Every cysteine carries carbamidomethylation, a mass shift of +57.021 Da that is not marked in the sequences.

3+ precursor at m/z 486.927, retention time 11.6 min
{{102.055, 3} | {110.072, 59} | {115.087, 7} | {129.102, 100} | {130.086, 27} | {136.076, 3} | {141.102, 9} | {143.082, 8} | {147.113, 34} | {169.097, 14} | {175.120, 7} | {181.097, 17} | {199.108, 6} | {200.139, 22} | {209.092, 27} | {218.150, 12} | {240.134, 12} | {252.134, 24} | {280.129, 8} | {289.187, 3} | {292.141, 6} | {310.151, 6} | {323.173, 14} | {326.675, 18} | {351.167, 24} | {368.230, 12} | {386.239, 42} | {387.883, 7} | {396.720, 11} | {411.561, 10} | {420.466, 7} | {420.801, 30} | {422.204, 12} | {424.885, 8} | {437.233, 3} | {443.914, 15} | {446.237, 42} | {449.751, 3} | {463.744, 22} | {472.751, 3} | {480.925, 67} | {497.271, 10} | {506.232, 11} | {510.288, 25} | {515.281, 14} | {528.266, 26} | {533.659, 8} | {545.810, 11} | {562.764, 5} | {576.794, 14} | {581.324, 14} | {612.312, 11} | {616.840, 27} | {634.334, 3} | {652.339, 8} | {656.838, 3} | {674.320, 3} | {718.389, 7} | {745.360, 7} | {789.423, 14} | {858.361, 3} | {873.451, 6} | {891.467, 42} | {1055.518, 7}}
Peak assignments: 102.055 a1, 110.072 Imm-H, 115.087 internal AA-CO, 129.102 y1-H2O, 130.086 y1-NH3, 141.102 internal PA-CO, 143.082 internal AA, 147.113 y1, 169.097 internal PA, 199.108 a2, 200.139 y2-H2O, 209.092 b2-H2O, 218.150 y2, 240.134 internal PAA, 280.129 b3-H2O, 289.187 y3, 326.675 y6++, 351.167 b4-H2O, 368.230 y4-H2O, 386.239 y4, 387.883 y12+++, 411.561 y13+++, 422.204 b5-H2O, 437.233 y9-H2O++, 443.914 y14+++, 446.237 y9++, 463.744 b10-H2O++, 472.751 b10++, 480.925 precursor-H2O+++, 497.271 y5-H2O, 506.232 internal PAAHE, 510.288 y10++, 515.281 y5, 528.266 b11-H2O++, 545.810 y11++, 576.794 b12-H2O++, 581.324 y12++, 612.312 b13-H2O++, 616.840 y13++, 634.334 y6-H2O, 652.339 y6, 656.838 b14++, 718.389 b8-H2O, 789.423 b9-H2O, 873.451 y9-H2O, 891.467 y9, 1055.518 b11-H2O
Plausible peptides: {"EPAAAKPAAHEPAAK": 0.99}
Formula: C64H103N19O20
Monoisotopic mass: 1457.7627 Da
Intensity explained: 84%
Bond coverage: 12 of 14
Measured neutral mass: 1457.759 Da
Stretches of unproven order: P7-A9

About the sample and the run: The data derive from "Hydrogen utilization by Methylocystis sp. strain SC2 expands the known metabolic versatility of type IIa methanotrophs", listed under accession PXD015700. The sample was sourced from Methylocystis hydrogenophila. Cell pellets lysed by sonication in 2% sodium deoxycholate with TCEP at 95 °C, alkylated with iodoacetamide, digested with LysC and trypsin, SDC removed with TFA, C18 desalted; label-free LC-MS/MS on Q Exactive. Recorded for this sample: strain: SC2; material: cells. enzyme=trypsin. Tandem mass spectra were obtained on Q Exactive.